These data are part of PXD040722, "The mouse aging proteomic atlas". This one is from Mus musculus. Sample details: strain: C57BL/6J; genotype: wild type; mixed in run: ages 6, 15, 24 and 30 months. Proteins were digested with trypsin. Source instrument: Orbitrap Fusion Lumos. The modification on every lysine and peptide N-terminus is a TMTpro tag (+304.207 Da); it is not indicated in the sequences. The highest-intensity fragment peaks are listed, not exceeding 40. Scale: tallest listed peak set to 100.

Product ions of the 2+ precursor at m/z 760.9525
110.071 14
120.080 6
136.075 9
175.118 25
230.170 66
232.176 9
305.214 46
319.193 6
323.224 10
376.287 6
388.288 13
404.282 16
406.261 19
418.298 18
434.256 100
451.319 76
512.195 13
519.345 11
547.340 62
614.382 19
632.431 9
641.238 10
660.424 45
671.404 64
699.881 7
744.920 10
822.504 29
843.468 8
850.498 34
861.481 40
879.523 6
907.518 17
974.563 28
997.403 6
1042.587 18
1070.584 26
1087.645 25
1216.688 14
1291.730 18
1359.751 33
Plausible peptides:
#1 ELLW[+3.9949]GYK (90%)
Mods: oxidation to kynurenine on W4
Monoisotopic mass: 1519.8896 Da
Precursor mass error: +0.6 ppm
Share of listed intensity explained: 70%
Bonds covered: 6 of 6
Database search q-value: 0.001
Precursor neutral mass: 1519.890 Da
Order not shown by the fragments: none
Fragment annotation: 434.26: b1; 451.32: y1; 671.40: y3; 547.34: b2; 305.21: tag ion; 660.42: b3; 861.48: y4; 850.50: b4; 822.50: a4; 974.56: y5; 1070.58: b6; 1087.65: y6; 406.26: a1; 614.38: y2; 1042.59: a6; 907.52: b5; 519.35: a2; 632.43: a3; 136.08: imm(Y); 843.47: y4-H2O; 879.52: a5